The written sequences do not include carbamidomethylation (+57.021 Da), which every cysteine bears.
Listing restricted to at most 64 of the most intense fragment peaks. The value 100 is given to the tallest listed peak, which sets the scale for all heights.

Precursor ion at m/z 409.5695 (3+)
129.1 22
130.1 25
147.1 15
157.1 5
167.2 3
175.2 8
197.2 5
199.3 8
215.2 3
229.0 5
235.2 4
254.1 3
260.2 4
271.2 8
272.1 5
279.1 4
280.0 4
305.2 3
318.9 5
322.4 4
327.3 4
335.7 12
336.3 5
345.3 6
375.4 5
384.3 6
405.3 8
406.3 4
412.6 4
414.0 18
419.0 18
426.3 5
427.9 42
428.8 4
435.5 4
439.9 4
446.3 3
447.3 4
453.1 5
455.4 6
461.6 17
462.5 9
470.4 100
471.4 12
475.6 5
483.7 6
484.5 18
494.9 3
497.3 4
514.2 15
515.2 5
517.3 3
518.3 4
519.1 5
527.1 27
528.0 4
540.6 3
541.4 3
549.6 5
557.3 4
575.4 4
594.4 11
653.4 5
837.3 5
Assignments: y1 +K (147.1), y2 +L (260.2), y5 +PSL (557.3), b2 +RN (271.2), b4 +QD (514.2), b5^2+ +R (335.7), b7^2+ +PS (427.9), b8^2+ +L (484.5), y1-NH3 (130.1), y9-H2O^2+ (527.1), b2-NH3 (254.1), b4-NH3 (497.3), b7-H2O^2+ (419.0), a1 or y1-H2O (129.1), b4 isotope (515.2)
Peptide call: RNQDRPSLLK [high]
Matched intensity: 38%; Cleavages seen: 6 of 9; Protein: Ceramide synthase 2 (CERS2, Q96G23); Order taken from the database: R1-N2, Q3-D4, P6-S7

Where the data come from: The sample was sourced from Homo sapiens. The peptides come from proteins digested with trypsin. Spectra were acquired by HCD fragmentation; the instrument was Q Exactive HF. Expect fragment mass errors of up to 0.5 m/z.